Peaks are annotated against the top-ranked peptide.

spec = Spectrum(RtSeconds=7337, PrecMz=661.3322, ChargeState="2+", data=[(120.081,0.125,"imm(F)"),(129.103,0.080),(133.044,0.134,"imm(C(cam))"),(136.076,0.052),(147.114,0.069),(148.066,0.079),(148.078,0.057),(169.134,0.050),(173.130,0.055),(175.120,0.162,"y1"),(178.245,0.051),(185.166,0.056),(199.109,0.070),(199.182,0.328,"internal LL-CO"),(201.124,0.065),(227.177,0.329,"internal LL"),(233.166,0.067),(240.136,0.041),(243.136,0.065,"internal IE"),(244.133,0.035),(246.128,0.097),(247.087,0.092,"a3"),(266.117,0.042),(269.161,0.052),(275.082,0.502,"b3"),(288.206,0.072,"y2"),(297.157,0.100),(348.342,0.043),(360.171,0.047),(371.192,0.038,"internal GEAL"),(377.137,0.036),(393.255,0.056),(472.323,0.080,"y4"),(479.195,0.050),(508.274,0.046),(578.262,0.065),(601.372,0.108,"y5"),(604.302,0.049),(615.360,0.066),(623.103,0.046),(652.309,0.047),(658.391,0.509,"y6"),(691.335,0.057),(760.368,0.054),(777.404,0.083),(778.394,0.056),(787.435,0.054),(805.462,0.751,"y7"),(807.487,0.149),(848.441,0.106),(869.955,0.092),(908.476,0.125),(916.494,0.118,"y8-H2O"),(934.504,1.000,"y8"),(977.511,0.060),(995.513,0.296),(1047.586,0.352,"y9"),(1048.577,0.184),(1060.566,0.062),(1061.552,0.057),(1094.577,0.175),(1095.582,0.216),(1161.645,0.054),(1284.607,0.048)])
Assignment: GGC[Carbamidomethyl]IEFGEALLR [99%]
Modified residues: carbamidomethylation on C3
Elemental formula: C57H92N16O18S
Precursor mass error: +0.2 ppm
Backbone bonds with an ion: 8 of 11
From protein: GRAM domain-containing protein (C18B2.4, Q18075)
Species: Caenorhabditis elegans
Order not shown by the fragments: G1-C3, A9-L10

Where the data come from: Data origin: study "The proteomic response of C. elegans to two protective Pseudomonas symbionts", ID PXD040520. The sample comes from Caenorhabditis elegans. Conditions of this sample: material: whole body; genotype: wild type; treatment: Pseudomonas lurida MYb11; time: 12 h post L4 (young adult); medium: peptone-free medium plates. Protease: trypsin. Acquisition details: instrument Orbitrap Fusion Lumos, fragmentation HCD.